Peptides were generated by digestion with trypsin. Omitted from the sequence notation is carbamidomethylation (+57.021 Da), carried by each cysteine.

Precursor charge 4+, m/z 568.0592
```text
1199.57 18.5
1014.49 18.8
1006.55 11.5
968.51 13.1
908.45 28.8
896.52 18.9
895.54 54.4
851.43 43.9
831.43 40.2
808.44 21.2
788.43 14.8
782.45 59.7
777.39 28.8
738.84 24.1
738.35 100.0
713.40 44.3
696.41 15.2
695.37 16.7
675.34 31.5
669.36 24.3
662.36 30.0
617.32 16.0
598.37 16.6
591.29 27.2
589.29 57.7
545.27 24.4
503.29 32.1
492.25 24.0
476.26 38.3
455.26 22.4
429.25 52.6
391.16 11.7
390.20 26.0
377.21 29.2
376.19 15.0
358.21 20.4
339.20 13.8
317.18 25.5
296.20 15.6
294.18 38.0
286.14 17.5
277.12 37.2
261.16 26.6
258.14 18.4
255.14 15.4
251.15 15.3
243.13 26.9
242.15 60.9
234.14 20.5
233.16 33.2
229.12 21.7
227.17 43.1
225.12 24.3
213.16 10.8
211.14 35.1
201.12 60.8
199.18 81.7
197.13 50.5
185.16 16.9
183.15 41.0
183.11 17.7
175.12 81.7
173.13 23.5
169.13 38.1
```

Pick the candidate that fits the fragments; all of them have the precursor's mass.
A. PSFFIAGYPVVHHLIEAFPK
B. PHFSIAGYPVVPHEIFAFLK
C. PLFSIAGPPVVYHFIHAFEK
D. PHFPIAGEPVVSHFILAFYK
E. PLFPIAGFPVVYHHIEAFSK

E, which is PLFPIAGFPVVYHHIEAFSK. The b and y ions that match come to 0 for A, 0 for B, 3 for C, 0 for D and 10 for E.

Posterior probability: 0.99
Explained peaks: y15++ (851.43) | a2+ (183.15) | y7+ (831.43) | y12+++ (476.26) | b2+ (211.14) | b4+ (455.26) | y2+ (234.14) | b3+ (358.21) | b7+ (696.41) | b14++ (788.43) | y8+ (968.51)